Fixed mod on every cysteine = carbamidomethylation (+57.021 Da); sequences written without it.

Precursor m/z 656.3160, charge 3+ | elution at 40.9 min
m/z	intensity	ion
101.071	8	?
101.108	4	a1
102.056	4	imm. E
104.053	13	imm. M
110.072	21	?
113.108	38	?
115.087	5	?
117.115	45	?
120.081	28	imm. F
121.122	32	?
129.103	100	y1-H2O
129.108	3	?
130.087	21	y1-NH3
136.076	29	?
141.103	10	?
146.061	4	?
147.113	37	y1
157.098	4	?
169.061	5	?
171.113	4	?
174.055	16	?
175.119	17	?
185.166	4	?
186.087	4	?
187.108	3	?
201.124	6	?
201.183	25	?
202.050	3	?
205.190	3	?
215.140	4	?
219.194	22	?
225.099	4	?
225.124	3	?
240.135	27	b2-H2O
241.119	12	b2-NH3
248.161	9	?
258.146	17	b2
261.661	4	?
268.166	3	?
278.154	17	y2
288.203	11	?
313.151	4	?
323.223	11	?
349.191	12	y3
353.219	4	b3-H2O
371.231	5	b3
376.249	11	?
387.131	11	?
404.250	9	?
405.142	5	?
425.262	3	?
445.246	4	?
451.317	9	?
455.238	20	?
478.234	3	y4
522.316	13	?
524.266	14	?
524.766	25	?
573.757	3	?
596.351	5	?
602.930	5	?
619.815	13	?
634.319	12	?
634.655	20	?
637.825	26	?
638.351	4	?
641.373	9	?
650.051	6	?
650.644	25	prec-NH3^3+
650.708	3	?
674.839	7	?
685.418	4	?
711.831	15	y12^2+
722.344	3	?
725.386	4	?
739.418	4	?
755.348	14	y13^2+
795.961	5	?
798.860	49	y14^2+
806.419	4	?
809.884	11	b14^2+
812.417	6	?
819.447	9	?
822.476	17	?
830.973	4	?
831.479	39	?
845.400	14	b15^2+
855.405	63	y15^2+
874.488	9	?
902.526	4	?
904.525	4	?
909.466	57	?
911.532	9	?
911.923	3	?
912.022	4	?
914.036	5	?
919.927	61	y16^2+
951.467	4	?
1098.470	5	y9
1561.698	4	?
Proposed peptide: KEISSPARPCSFEEAMK
Certainty: very high, 99%
Also possible: none close
Elemental formula: C83H135N23O28S2; Matched intensity: 41%; Organism: Homo sapiens; Neutral mass: 1965.926 Da; Residues the ladder does not order: P6-R8, P9-E13

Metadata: Organism of origin: Homo sapiens. Recorded for this sample: material: kidney tissue; method: LC-MS/MS, Q Exactive HF. Proteolysis: trypsin. Note that fragmentation was by HCD.